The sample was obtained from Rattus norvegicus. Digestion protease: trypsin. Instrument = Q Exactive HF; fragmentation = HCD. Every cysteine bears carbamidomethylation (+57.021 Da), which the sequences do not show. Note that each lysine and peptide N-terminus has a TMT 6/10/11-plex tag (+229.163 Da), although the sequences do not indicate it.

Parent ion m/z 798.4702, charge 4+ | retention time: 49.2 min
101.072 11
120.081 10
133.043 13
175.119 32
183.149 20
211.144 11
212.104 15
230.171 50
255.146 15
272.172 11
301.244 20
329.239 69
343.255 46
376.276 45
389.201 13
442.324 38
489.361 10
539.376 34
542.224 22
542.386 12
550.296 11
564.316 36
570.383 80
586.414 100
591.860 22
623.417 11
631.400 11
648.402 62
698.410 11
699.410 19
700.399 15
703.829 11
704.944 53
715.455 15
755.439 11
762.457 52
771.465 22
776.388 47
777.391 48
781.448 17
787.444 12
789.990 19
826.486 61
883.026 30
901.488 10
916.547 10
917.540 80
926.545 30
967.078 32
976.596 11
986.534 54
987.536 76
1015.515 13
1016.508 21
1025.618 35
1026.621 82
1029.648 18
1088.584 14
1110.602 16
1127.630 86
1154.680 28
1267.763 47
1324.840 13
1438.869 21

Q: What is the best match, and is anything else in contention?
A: LKPCPAGIIDQLSVIPNSNEPLK (high, 99%)

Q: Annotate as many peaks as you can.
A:
101.07	immonium Q
133.04	immonium C(cam)
230.17	intact tag
343.26	b1
376.28	y1
489.36	y2
542.22	int. PNSNE
564.32	y8 2+
586.41	y3
591.86	b7 2+
648.40	b8 2+
704.94	b9 2+
715.46	y4
762.46	b10 2+
826.49	b11 2+
883.03	b12 2+
917.54	b13-H2O 2+
926.55	b13 2+
967.08	b14-H2O 2+
1110.60	y8-NH3
1127.63	y8

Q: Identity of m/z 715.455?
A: m/z 715.455 is assigned as y4, that is, the last 4 residues (EPLK), charge 1+.

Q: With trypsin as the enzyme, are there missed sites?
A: None were missed.

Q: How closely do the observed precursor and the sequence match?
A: Calc. m/z 798.4674, error +3.5 ppm.

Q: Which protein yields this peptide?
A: WD repeat-containing protein 7 (Wdr7, Q9ERH3), residues 386 to 408.